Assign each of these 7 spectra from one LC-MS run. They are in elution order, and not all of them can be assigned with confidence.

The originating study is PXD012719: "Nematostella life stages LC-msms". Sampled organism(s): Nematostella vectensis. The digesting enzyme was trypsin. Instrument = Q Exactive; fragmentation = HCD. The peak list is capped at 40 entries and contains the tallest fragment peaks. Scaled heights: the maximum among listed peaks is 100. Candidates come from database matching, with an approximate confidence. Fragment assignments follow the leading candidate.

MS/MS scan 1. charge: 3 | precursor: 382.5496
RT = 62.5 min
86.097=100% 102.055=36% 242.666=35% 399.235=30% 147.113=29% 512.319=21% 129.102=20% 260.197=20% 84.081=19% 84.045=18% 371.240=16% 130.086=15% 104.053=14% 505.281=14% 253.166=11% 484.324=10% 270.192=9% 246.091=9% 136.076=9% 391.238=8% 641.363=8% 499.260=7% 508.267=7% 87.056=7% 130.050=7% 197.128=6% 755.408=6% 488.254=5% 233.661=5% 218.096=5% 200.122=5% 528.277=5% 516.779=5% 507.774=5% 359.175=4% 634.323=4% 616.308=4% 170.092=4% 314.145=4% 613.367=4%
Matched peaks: 147.113 y1, 270.192 b2, 399.235 b3, 200.122 b3++, 512.319 b4, 641.363 b5, 129.102 y1-H2O, 130.086 y1-NH3, 616.308 y5-H2O, 253.166 b2-NH3, 371.240 a3, 484.324 a4, 613.367 a5, 84.045 imm E-H2O, 84.081 imm K-NH3, 86.097 imm L/I, 102.055 imm E
Peptide call: RIELESRN[+0.9840]K
Certainty: good, 85%
Competing matches: something else [speculative, 15%]
Precursor neutral mass: 1144.627 Da

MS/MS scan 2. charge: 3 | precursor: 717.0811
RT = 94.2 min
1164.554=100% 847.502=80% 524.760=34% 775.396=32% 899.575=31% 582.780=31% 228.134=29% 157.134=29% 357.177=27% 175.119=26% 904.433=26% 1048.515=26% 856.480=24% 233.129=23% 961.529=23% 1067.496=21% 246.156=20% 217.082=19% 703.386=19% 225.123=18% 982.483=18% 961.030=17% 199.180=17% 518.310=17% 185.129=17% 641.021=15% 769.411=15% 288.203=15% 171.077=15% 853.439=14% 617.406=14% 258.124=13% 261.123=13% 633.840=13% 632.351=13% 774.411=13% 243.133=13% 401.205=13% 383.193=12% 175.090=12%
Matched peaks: 175.119 y1, 246.156 y2, 703.386 y7, 774.411 y8
Peptide call: KILPIDTHVGVSIAGLTADAR at M+2
Certainty: tentative, 60%
Competing matches: something else [tentative, 40%]
Precursor neutral mass: 2148.221 Da (M+2 peak)

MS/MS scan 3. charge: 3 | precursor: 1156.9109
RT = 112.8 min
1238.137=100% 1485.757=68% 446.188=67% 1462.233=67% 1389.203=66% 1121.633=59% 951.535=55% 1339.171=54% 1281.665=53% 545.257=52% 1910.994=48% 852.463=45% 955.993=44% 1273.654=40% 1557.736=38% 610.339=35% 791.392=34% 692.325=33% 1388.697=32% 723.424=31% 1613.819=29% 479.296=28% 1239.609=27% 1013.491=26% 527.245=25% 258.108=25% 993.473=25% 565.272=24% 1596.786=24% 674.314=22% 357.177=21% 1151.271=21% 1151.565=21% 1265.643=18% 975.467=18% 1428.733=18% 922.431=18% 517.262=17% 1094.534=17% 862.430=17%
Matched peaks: none made
Peptide call: no peptide assigned
Precursor neutral mass: 3467.711 Da

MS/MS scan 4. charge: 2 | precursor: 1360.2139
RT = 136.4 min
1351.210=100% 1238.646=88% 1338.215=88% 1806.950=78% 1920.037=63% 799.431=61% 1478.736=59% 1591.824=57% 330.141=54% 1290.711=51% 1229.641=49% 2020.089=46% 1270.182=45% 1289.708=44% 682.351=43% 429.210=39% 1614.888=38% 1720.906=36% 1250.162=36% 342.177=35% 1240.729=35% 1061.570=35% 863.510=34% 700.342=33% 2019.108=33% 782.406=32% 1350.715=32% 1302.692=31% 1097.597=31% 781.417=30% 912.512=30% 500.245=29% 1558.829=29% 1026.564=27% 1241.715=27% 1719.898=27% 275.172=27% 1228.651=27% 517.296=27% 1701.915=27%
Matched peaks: 863.510 y7, 1026.564 y8, 1097.597 y9, 1228.651 y10, 1478.736 y12, 1591.824 y13, 1719.898 y14, 1806.950 y15, 1920.037 y16, 2019.108 y17, 330.141 b3, 429.210 b4, 500.245 b5, 799.431 b8, 912.512 b9, 1240.729 b12, 1701.915 y14-H2O, 682.351 b7-H2O, 781.417 b8-H2O, 782.406 b8-NH3, 1350.715 parent-H2O++, 1351.210 parent-NH3++, 342.177 internal NQV, 1720.906 y14 isotope
Peptide call: SNQVASLVISKLSYMAYYNNLVLK at M+1
Certainty: good, 90%
Precursor neutral mass: 2718.413 Da (M+1 peak)

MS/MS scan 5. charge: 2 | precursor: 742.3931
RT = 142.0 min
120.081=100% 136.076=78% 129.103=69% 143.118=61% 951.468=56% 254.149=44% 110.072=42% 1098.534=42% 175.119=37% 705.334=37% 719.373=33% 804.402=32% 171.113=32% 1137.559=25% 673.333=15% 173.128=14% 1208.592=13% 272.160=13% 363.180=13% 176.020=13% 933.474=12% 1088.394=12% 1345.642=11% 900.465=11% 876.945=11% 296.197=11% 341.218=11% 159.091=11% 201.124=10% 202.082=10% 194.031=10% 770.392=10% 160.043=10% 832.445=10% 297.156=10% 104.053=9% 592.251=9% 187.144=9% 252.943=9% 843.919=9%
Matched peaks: 175.119 y1, 363.180 y3, 592.251 y5, 705.334 y6, 804.402 y7, 951.468 y8, 1098.534 y9, 272.160 b3, 254.149 b3-H2O, 173.128 internal SI-CO, 201.124 internal SI, 104.053 imm M, 120.081 imm F
Peptide call: ASILFFVLNDMGR at M+1
Certainty: firm, 99%
Precursor neutral mass: 1482.772 Da (M+1 peak)

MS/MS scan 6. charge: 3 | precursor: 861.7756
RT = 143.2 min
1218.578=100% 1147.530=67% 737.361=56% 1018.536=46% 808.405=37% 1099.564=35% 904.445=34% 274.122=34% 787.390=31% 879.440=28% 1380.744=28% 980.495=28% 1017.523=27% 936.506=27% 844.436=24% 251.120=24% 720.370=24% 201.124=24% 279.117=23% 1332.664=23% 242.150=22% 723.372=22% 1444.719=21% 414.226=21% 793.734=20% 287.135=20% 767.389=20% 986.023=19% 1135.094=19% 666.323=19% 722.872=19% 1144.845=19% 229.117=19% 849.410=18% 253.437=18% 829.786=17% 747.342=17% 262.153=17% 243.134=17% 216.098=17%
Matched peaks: 262.153 y2, 767.389 y6, 904.445 y7, 1147.530 y9, 1218.578 y10, 666.323 y11++, 1444.719 y12, 722.872 y12++, 787.390 y13++, 1017.523 y17++, 879.440 b8-NH3, 287.135 internal SQA, 723.372 y12++ isotope
Peptide call: VSQAYYALLEILAQDHMNFLSR at M+1
Certainty: good, 90%
Precursor neutral mass: 2582.305 Da (M+1 peak)

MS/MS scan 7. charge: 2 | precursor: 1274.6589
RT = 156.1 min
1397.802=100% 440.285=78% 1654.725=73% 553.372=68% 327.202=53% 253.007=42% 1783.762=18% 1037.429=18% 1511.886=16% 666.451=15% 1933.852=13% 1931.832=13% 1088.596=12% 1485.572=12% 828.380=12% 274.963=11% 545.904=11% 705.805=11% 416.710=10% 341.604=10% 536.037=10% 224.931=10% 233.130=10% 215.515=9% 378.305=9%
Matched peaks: 1654.725 y15, 1783.762 y16, 327.202 b3, 440.285 b4, 553.372 b5, 666.451 b6
Peptide call: [+43.0058]-ILGLILVEPC[+57.0215]GATSSFKEWGEAK
Certainty: tentative, 40%
Competing matches: something else [tentative, 60%]
Precursor neutral mass: 2547.303 Da